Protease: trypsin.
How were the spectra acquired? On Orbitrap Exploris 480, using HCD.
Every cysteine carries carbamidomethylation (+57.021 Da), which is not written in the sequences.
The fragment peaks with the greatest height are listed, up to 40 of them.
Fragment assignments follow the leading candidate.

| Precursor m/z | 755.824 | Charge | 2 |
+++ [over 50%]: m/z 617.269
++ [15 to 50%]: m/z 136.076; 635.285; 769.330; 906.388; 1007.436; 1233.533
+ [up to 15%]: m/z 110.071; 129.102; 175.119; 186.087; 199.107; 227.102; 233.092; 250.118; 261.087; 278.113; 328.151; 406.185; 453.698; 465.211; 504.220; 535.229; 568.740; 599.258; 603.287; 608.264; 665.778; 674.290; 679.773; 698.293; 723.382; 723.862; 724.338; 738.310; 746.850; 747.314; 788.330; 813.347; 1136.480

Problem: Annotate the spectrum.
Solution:
m/z 110.071: H immonium
m/z 136.076: Y immonium
m/z 175.119: y1+
m/z 199.107: internal-PE-CO
m/z 227.102: internal-PE
m/z 250.118: a2+
m/z 261.087: b2-NH3+
m/z 278.113: b2+
m/z 328.151: internal-PET
m/z 406.185: y3+
m/z 453.698: y7++
m/z 465.211: internal-PETH
m/z 504.220: y8++
m/z 535.229: y4+
m/z 568.740: y9++
m/z 608.264: y10-H2O++
m/z 617.269: y10++
m/z 665.778: y11-NH3++
m/z 674.290: y11++
m/z 698.293: y5+
m/z 747.314: parent-NH3++
m/z 769.330: y6+
m/z 813.347: b7+
m/z 906.388: y7+
m/z 1007.436: y8+
m/z 1136.480: y9+
m/z 1233.533: y10+

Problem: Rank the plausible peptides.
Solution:
1. YNPETHAYECAR | 0.99

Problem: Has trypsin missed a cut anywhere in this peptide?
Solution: It has none.

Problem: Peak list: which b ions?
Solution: b2 and b7.

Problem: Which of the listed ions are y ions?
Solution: y1, y3, y4, y5, y6, y7, y8, y9, y10 and y11.